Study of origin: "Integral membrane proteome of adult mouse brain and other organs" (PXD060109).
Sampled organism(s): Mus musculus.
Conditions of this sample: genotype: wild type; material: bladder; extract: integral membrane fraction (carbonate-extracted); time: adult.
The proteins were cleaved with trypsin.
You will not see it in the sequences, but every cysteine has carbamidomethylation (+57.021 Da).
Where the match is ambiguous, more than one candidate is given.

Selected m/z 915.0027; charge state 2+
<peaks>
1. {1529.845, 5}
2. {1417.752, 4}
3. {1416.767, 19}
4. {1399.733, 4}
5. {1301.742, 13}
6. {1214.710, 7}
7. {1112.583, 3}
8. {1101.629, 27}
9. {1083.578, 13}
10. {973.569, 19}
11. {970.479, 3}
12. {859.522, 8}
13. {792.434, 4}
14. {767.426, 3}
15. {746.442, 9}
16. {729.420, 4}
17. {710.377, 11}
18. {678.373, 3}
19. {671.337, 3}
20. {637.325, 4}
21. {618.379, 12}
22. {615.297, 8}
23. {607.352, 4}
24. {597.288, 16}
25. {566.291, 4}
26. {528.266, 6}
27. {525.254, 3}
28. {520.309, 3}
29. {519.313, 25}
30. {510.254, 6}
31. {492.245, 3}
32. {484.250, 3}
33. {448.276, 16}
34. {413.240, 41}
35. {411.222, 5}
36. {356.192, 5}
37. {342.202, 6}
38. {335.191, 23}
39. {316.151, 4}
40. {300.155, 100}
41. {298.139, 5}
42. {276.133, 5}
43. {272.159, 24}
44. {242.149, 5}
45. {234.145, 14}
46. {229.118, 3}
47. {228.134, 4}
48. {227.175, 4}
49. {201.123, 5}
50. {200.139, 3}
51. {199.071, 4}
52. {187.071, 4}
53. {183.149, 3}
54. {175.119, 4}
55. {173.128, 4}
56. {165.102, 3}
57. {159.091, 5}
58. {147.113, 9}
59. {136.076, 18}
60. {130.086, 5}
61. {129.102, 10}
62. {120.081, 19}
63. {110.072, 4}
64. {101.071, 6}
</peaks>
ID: (+27.99)-SALLDSIQNLQVALTSK
Match confidence: 0.75
Close rivals: S(+27.99)ALLDSIQNLQVALTSK [0.15]
Too few site-determining ions to place the modification firmly.
Organism: Mus musculus
Matched peaks for the first candidate: 101.071 (imm(Q)); 129.102 (y1-H2O); 130.086 (y1-NH3); 147.113 (y1); 173.128 (int SI-CO); 187.071 (b2); 200.139 (int NL-CO); 201.123 (int SI); 227.175 (int LL); 228.134 (int NL); 229.118 (int LD); 234.145 (y2); 242.149 (int IQ); 272.159 (a3); 298.139 (int LDS-H2O); 300.155 (b3); 316.151 (int LDS); 335.191 (y3); 342.202 (int LLD); 356.192 (int IQN); 413.240 (b4); 448.276 (y4); 484.250 (int QNLQ); 510.254 (b5-H2O); 519.313 (y5); 528.266 (b5); 597.288 (b6-H2O); 615.297 (b6); 618.379 (y6); 710.377 (b7-H2O); 729.420 (y7-NH3); 746.442 (y7); 859.522 (y8); 970.479 (b9); 973.569 (y9); 1101.629 (y10); 1214.710 (y11); 1301.742 (y12); 1399.733 (y13-NH3); 1416.767 (y13); 1529.845 (y14)